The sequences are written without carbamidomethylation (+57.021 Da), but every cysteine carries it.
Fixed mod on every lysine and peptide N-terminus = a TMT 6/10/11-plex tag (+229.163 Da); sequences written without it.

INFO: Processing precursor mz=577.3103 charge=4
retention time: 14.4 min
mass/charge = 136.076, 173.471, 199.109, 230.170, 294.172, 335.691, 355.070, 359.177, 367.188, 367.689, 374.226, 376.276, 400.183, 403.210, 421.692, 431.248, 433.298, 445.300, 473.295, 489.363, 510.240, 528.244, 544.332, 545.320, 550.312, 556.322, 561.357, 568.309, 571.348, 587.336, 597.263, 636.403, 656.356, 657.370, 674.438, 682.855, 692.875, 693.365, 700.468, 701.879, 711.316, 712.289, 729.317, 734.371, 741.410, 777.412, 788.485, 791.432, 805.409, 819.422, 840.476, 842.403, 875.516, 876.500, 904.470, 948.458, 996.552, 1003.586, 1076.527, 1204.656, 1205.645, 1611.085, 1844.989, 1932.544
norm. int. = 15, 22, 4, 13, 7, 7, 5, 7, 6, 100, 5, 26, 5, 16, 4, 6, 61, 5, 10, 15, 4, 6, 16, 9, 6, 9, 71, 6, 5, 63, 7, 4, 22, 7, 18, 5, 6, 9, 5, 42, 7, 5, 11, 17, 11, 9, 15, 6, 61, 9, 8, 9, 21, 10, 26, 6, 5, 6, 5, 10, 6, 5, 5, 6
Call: SGVNM(ox)AVPTGGSQSNIQGK - confident
Molecular formula: C90[13C]8H166N26[15N]2O33S | Calculated monoisotopic mass: 2305.2102 Da | Mass error: +0.8 ppm | Intensity explained: 58% | Bond coverage: 13 of 18 | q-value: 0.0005 | Species: Chlamydomonas reinhardtii | Observed mass: 2305.212 Da
Annotation: 199.109 (PT internal) | 230.170 (intact tag) | 374.226 (b2+) | 376.276 (y1+) | 400.183 (PTGGS internal) | 433.298 (y2+) | 445.300 (a3+) | 473.295 (b3+) | 528.244 (PTGGSQ internal) | 544.332 (y3-NH3+) | 561.357 (y3+) | 587.336 (b4+) | 674.438 (y4+) | 692.875 (y12-H2O++) | 693.365 (y12-NH3++) | 701.879 (y12++) | 734.371 (b5+) | 741.410 (b6-CH4SO+) | 777.412 (a6+) | 788.485 (y5+) | 805.409 (b6+) | 840.476 (b7-CH4SO+) | 875.516 (y6+) | 904.470 (b7+) | 1204.656 (y10+)

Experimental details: The analysed material came from Chlamydomonas reinhardtii. Conditions of this sample: material: extracellular vesicles from culture medium. Protease for the digest: trypsin. Acquisition details: instrument Orbitrap Fusion, fragmentation HCD.